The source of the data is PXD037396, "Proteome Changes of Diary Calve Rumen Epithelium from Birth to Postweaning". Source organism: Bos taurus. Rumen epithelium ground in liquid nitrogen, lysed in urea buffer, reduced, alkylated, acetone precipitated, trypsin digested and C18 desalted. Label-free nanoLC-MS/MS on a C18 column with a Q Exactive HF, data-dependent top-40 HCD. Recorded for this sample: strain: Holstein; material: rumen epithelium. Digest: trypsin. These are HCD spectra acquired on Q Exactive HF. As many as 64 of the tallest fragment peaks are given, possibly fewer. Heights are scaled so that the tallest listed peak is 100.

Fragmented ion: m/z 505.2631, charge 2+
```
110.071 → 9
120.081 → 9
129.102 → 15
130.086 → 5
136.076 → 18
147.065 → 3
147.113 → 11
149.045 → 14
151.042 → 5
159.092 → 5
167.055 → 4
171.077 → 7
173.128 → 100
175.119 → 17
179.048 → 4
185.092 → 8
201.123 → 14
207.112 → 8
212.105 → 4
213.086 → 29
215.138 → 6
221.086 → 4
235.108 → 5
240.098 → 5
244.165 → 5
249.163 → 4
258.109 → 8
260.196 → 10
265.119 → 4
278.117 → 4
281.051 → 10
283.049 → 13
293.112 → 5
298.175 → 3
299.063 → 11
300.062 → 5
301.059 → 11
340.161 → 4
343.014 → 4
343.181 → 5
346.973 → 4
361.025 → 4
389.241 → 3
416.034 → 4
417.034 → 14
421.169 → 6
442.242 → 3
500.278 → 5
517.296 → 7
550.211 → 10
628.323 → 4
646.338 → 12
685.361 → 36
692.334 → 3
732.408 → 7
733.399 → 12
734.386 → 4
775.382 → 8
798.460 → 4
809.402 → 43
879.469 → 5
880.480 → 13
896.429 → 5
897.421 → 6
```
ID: SIYEQELK (almost certain)
PTMs: none; Chemical formula: C45H72N10O16; Error: -1.1 ppm; Share of listed intensity explained: 40%
Fragment ions: 173.13 (a2), 809.40 (y6), 136.08 (imm Y), 129.10 (y1-H2O), 201.12 (b2), 646.34 (y5), 147.11 (y1), 260.20 (y2), 550.21 (int YEQE), 517.30 (y4), 421.17 (int YEQ), 130.09 (y1-NH3), 628.32 (y5-H2O), 389.24 (y3)